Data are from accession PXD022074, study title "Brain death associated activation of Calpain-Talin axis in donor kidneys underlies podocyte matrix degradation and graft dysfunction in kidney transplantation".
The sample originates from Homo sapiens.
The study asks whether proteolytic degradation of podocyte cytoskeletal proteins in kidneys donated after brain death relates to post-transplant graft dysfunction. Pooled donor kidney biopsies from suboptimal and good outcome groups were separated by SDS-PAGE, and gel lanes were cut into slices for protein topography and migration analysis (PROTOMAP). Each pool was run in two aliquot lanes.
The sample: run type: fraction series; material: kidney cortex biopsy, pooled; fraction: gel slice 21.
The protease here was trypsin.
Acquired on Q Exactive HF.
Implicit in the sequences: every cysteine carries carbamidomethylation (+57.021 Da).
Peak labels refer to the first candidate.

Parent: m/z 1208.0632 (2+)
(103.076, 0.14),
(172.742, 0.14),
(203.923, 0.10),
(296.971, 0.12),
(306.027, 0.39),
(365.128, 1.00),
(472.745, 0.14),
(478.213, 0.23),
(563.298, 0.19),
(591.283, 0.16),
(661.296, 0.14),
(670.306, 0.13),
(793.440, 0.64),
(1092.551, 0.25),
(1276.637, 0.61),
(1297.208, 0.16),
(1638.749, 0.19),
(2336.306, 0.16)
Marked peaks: 365.128 -> b3, 793.440 -> y7, 1276.637 -> y12, 1092.551 -> y10, 478.213 -> b4, 1638.749 -> y15
Best match: CGFLLWCMAPSPSN[+0.9840]GAELLYK
Confidence: probable
Modified residues: deamidation on N14 | Theoretical neutral mass: 2414.1109 Da | Share of listed intensity explained: 60% | Cleavages seen: 6 of 20 | Protein match: Receptor expression-enhancing protein 5 (REEP5, Q00765) | Residues: 118-138 | Organism: Homo sapiens | Observed mass: 2414.112 Da